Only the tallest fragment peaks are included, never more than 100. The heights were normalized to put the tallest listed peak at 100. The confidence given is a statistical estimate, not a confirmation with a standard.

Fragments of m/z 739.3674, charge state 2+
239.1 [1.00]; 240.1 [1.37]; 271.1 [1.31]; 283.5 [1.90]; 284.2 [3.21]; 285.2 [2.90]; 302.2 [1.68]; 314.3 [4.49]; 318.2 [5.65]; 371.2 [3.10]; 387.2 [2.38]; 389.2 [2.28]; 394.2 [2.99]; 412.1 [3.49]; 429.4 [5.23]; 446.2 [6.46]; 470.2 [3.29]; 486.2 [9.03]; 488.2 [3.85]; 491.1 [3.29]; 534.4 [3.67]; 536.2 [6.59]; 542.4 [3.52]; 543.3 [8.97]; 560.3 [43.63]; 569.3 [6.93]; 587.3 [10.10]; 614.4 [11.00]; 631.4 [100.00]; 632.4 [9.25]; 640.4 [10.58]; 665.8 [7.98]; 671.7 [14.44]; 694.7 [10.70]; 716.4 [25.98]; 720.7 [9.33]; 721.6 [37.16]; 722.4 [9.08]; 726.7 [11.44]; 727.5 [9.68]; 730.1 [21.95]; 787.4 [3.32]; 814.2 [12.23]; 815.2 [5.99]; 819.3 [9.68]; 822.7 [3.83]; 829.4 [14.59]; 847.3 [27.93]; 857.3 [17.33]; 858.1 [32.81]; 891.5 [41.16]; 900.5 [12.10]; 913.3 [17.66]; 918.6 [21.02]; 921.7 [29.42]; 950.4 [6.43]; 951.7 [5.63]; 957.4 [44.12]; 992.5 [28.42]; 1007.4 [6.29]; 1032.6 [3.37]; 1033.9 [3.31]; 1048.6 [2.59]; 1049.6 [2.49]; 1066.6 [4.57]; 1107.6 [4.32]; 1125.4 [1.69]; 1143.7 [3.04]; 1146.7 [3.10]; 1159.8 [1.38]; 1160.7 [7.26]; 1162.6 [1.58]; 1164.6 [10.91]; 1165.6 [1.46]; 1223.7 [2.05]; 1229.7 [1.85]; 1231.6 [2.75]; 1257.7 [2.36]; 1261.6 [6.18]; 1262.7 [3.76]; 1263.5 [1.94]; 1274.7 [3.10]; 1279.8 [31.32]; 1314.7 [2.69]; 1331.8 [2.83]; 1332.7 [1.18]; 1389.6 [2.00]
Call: VVDGDTFIANQNGK
Estimated confidence: high
Chemical formula: C63H100N18O23; Share of listed intensity explained: 51%; Bonds covered: 10 of 13; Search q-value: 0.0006; Protein: Thermonuclease (nuc, A0A0H3KG86); Species: Staphylococcus aureus; Stretches of unproven order: F7-I8, G13-K14
Peak assignments: b3 = 314.3, y3 = 318.2, b4 = 371.2, y4 = 446.2, b5 = 486.2, y5-NH3 = 543.3, y5 = 560.3, b6-H2O = 569.3, b6 = 587.3, y6-NH3 = 614.4, y6 = 631.4, y6 M+1 = 632.4, y12^2+ = 640.4, b7-H2O = 716.4, b8-H2O = 829.4, b8 = 847.3, y8 = 891.5, b9-H2O = 900.5, y9 = 992.5, b10 = 1032.6, y10 = 1107.6, y11-H2O = 1146.7, b11 = 1160.7, y11 = 1164.6, y11 M+1 = 1165.6, b12-NH3 = 1257.7, y12-H2O = 1261.6, b12 = 1274.7, y12 = 1279.8, b13-NH3 = 1314.7

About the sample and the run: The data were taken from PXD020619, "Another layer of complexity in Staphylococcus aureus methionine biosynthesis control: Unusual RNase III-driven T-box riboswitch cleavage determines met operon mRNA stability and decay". This one is from Staphylococcus aureus subsp. aureus str. Newman. Sample conditions: strain: Newman; material: cells; medium: chemically defined medium without methionine; treatment: methionine addition after methionine deprivation; dose: 10 mM methionine. Enzymatic digestion was performed using trypsin. The fragment scans are low resolution (about ±0.5 m/z).